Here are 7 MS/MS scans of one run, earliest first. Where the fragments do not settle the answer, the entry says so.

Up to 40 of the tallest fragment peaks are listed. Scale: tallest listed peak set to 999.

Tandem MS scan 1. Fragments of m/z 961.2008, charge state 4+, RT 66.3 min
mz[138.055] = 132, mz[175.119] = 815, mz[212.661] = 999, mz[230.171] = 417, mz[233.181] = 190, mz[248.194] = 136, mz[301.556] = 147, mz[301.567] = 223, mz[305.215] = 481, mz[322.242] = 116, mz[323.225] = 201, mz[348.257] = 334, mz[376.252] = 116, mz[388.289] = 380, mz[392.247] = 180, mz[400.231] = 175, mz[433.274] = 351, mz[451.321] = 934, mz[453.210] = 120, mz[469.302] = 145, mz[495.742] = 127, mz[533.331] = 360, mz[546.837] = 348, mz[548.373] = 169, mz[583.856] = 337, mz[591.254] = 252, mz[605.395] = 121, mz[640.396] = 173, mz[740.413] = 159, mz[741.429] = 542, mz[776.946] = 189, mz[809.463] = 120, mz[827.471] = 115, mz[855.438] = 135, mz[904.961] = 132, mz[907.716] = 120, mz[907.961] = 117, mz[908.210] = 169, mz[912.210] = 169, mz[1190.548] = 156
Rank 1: not identified

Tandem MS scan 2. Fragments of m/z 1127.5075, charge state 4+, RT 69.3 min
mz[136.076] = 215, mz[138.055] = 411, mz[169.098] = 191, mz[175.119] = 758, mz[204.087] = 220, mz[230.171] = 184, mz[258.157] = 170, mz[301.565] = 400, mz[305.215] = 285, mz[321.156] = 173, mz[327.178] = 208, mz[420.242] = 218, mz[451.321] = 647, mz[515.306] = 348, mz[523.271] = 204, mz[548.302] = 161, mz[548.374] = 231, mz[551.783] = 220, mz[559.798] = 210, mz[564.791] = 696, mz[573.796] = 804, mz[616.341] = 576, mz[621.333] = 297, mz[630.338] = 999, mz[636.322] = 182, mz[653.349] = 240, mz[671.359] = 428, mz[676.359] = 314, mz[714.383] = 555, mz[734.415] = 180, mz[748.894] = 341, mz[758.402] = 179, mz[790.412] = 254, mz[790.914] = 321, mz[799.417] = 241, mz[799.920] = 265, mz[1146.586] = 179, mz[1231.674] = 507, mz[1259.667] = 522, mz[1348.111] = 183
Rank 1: (tmtpro)-SRGEHSSTLPAST(ph)PSYTSGTSPTSLSSLEEDSDS(ph)SPSRR with an M+2 precursor (prob. 20%) or (tmtpro)-SRGEHSSTLPAS(ph)TPSYTSGTSPTSLSSLEEDSDS(ph)SPSRR with an M+2 precursor (prob. 15%) or (tmtpro)-SRGEHSSTLPASTPSYTSGT(ph)SPTSLSSLEEDSDSS(ph)PSRR with an M+2 precursor (prob. 5%)
Annotated peaks, assuming the first:
| m/z | ion |
|---|---|
| 136.076 | imm. Y |
| 169.098 | internal PA |
| 175.119 | y1 |
| 258.157 | y4^2 |
| 305.215 | tag ion |
| 515.306 | y4 |
| 523.271 | b7^2 |
| 564.791 | b8-18^2 |
| 573.796 | b8^2 |
| 621.333 | b9-18^2 |
| 630.338 | b9^2 |
| 671.359 | y6-98 |
| 714.383 | b11^2 |
| 734.415 | b4 |
| 748.894 | b12-18^2 |
| 799.417 | b13-98^2 |
| 799.920 | b13-98^2+i |
| 1146.586 | b8 |
| 1231.674 | a9 |
| 1259.667 | b9 |

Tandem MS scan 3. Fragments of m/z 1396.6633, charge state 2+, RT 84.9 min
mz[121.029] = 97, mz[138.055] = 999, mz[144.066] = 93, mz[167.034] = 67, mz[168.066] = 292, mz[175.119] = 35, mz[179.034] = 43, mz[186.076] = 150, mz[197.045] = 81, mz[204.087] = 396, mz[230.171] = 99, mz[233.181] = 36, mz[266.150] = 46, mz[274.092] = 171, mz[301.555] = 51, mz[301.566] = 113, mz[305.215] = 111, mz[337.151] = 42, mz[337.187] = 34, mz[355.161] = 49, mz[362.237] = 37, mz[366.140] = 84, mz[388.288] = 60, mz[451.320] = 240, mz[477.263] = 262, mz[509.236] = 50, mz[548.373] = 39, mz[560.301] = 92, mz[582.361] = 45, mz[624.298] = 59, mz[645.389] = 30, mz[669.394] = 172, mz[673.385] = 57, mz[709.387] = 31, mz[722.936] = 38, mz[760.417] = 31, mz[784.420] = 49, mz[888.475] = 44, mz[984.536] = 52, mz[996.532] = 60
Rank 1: (tmtpro)-GDM(ox)ISQSGLS(ph)NSTESLDSMK(tmtpro) with an M+1 precursor (prob. 20%) or (tmtpro)-GDM(ox)ISQSGLSNS(ph)TESLDSMK(tmtpro) with an M+1 precursor (prob. 20%) or (tmtpro)-GDM(ox)IS(ph)QSGLSNSTESLDSMK(tmtpro) with an M+1 precursor (prob. 15%) or (tmtpro)-GDM(ox)ISQSGLSNST(ph)ESLDSMK(tmtpro) with an M+1 precursor (prob. 15%)
Annotated peaks, assuming the first:
| m/z | ion |
|---|---|
| 305.215 | tag ion |
| 362.237 | b1 |
| 451.320 | y1 |
| 477.263 | b2 |
| 560.301 | b3-64 |
| 582.361 | y2 |
| 624.298 | b3 |
| 669.394 | y3 |
| 673.385 | b4-64 |
| 760.417 | b5-64 |
| 784.420 | y4 |
| 888.475 | b6-64 |
| 984.536 | y6 |

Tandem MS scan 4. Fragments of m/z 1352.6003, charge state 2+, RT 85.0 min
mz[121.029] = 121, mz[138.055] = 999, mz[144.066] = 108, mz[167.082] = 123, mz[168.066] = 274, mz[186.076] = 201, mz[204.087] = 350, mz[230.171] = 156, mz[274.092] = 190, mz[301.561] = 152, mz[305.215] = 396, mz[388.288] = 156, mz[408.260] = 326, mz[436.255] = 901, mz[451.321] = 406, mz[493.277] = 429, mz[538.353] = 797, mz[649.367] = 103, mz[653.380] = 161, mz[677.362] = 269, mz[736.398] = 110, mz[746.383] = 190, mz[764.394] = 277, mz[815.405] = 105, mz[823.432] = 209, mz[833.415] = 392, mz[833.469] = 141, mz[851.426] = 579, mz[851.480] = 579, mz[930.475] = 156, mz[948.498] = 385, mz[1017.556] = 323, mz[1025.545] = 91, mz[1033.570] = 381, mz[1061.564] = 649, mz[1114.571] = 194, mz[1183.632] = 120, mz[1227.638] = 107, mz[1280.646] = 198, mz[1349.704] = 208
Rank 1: (tmtpro)-MGPSSSPIPS(ph)PS(ph)PS(ph)PTDSK(tmtpro) (prob. 95%)
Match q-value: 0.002
Protein match: Protein kinase C gamma type (Prkcg, P63318)
Protein positions: 317-335
Protein's organism: Mus musculus
Order not fixed by the main ion series: P3-S4, P7-I8, P9-S14, P15-T16
Annotated peaks:
| m/z | ion |
|---|---|
| 305.215 | tag ion |
| 408.260 | a1 |
| 436.255 | b1 |
| 451.321 | y1 |
| 493.277 | b2 |
| 538.353 | y2 |
| 649.367 | a4 |
| 653.380 | y3 |
| 677.362 | b4 |
| 736.398 | a5 |
| 746.383 | b5-18 |
| 764.394 | b5 |
| 823.432 | a6 |
| 833.415 | b6-18 |
| 833.469 | y5-18 |
| 851.426 | b6 |
| 851.480 | y5 |
| 930.475 | b7-18 |
| 1017.556 | y7-98 |
| 1033.570 | a8 |
| 1061.564 | b8 |
| 1227.638 | b10-98 |

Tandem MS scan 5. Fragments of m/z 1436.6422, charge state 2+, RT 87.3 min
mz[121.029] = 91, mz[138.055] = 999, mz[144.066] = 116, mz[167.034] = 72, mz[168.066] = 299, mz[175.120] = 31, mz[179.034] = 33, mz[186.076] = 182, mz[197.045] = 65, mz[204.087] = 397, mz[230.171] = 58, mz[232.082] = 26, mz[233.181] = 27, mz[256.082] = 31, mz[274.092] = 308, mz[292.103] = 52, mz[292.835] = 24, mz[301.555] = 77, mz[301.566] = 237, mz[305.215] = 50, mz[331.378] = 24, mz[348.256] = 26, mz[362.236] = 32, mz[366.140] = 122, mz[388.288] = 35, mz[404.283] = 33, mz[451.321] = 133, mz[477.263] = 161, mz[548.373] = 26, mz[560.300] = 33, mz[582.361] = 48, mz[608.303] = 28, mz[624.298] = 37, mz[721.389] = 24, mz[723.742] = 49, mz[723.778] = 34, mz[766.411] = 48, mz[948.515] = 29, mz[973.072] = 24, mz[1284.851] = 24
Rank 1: (tmtpro)-GDMIS(ph)QSGLSNSTESLDS(ph)M(ox)K(tmtpro) with an M+1 precursor (prob. 10%) or (tmtpro)-GDMIS(ph)QSGLSNSTES(ph)LDSM(ox)K(tmtpro) with an M+1 precursor (prob. 5%) or (tmtpro)-GDM(ox)IS(ph)QS(ph)GLSNSTESLDSMK(tmtpro) with an M+1 precursor (prob. 5%) or (tmtpro)-GDMISQS(ph)GLSNSTESLDS(ph)M(ox)K(tmtpro) with an M+1 precursor (prob. 5%)
Annotated peaks, assuming the first:
| m/z | ion |
|---|---|
| 305.215 | tag ion |
| 362.236 | b1 |
| 451.321 | y1 |
| 477.263 | b2 |
| 608.303 | b3 |
| 721.389 | b4 |

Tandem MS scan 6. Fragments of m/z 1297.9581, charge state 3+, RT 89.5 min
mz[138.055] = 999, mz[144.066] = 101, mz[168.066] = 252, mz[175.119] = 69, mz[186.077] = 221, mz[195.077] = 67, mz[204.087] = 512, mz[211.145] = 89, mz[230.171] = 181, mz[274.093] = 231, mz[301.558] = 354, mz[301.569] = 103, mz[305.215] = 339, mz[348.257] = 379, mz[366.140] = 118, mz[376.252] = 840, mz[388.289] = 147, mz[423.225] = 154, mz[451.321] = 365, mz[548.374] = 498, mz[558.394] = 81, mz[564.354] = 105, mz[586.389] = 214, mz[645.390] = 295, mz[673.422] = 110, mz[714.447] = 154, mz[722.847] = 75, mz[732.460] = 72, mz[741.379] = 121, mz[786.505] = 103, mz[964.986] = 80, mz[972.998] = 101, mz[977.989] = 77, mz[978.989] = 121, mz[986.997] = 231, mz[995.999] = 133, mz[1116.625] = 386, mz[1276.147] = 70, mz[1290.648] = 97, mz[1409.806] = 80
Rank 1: [+304.2071]-APISLSQDPS[+79.9663]PPLN[+0.9840]GS[+79.9663]TTSC[+58.0055]GPDRRTPSPK[+304.2071] with an M+1 precursor (prob. 40%) or [+304.2071]-APISLSQDPS[+79.9663]PPLNGSTTSC[+58.0055]GPDRRT[+79.9663]PSPK[+304.2071] with an M+2 precursor (prob. 30%) or [+304.2071]-APISLSQDPS[+79.9663]PPLNGSTTSC[+58.0055]GPDRRTPS[+79.9663]PK[+304.2071] with an M+2 precursor (prob. 10%)
Protein match: Microtubule-associated protein 1A (Map1a, Q9QYR6)
Protein positions: 2039-2068
Protein's organism: Mus musculus
Annotated peaks, assuming the first:
| m/z | ion |
|---|---|
| 305.215 | tag ion |
| 348.257 | a1 |
| 376.252 | b1 |
| 423.225 | internal PPLN[+0.9840] |
| 451.321 | y1 |
| 548.374 | y2 |
| 558.394 | a3 |
| 564.354 | y7-18^2 |
| 586.389 | b3 |
| 673.422 | b4 |
| 714.447 | y4-18 |
| 732.460 | y4 |
| 786.505 | b5 |
| 995.999 | y16-98^2 |
| 1116.625 | b8 |

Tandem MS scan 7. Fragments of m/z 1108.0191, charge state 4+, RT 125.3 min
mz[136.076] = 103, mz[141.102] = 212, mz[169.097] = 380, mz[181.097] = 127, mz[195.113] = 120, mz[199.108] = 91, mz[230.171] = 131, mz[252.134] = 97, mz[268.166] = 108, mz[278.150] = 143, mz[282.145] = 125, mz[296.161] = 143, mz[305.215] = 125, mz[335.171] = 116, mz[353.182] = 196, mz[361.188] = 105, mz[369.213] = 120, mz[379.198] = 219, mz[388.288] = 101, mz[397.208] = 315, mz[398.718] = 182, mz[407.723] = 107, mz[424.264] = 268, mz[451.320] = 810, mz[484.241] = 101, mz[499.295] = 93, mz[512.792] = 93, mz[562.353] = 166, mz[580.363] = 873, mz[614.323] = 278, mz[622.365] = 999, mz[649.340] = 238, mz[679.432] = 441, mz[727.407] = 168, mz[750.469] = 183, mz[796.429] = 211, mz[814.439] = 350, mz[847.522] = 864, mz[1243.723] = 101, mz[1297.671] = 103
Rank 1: (tmtpro)-GHDLSPLASDILTNTS(ph)GS(ph)M(ox)DEGDDYLPPTTPAVEK(tmtpro) with an M+1 precursor (prob. 15%) or (tmtpro)-GHDLSPLASDILT(ph)NTS(ph)GSM(ox)DEGDDYLPPTTPAVEK(tmtpro) with an M+1 precursor (prob. 15%) or (tmtpro)-GHDLSPLASDILT(ph)NTSGS(ph)M(ox)DEGDDYLPPTTPAVEK(tmtpro) with an M+1 precursor (prob. 15%) or (tmtpro)-GHDLSPLASDILTNT(ph)SGS(ph)M(ox)DEGDDYLPPTTPAVEK(tmtpro) with an M+1 precursor (prob. 10%)
Annotated peaks, assuming the first:
| m/z | ion |
|---|---|
| 136.076 | imm. Y |
| 141.102 | internal PA-28 |
| 169.097 | internal PA |
| 181.097 | internal PT-18 |
| 195.113 | internal PP |
| 199.108 | internal PT |
| 268.166 | internal PAV |
| 278.150 | internal PPT-18 |
| 296.161 | internal PPT |
| 305.215 | tag ion |
| 369.213 | internal SPLA |
| 397.208 | internal PPTT |
| 398.718 | b5-18^2 |
| 407.723 | b5^2 |
| 424.264 | y5^2 |
| 451.320 | y1 |
| 484.241 | internal PLASD |
| 499.295 | b2 |
| 512.792 | b7^2 |
| 562.353 | y2-18 |
| 580.363 | y2 |
| 614.323 | b3 |
| 622.365 | y9^2 |
| 649.340 | b10^2 |
| 679.432 | y3 |
| 727.407 | b4 |
| 750.469 | y4 |
| 796.429 | b5-18 |
| 814.439 | b5 |
| 847.522 | y5 |
| 1243.723 | y9 |
| 1297.671 | b10 |

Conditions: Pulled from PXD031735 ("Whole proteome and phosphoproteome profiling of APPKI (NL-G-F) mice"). The sample material stems from Mus musculus. Experimental condition: material: brain. The digestion used trypsin. Data were collected with HCD fragmentation on Q Exactive HF.